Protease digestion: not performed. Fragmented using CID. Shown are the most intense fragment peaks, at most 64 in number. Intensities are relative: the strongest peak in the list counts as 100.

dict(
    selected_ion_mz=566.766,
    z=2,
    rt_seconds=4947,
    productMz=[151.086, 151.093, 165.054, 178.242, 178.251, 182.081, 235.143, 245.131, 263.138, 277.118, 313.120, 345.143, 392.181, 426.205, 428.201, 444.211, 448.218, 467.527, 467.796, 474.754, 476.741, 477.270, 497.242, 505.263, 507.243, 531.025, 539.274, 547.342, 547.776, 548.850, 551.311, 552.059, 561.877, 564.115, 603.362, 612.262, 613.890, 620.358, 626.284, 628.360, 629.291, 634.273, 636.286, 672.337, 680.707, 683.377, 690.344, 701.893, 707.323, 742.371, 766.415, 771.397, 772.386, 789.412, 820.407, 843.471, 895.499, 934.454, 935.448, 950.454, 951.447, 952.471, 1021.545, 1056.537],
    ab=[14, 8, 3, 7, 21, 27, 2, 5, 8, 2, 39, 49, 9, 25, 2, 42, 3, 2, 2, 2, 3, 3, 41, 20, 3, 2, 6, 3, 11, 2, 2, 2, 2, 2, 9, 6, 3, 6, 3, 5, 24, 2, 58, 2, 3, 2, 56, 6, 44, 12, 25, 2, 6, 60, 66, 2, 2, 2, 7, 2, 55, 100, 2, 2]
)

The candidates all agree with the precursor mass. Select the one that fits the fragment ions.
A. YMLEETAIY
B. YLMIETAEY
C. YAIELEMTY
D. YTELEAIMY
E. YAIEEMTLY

Select D (YTELEAIMY). Matched b and y ions per candidate: 2 for A, 3 for B, 2 for C, 10 for D and 2 for E.

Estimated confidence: 0.99
Fragment assignments:
182.081,y1 +Y
313.120,y2 +M
426.205,y3 +I
497.242,y4 +A
626.284,y5 +E
507.243,b4
636.286,b5 +E
707.323,b6 +A
820.407,b7 +I
951.447,b8 +M
Likely interfering peptide: YLDIGQVYY, charge 2, m/z 567.28; its peaks: y2 345.143, b3 392.181, y3 444.211, b4 505.263, y5 629.291, b6 690.344, y6 742.371, b7 789.412, b8 952.471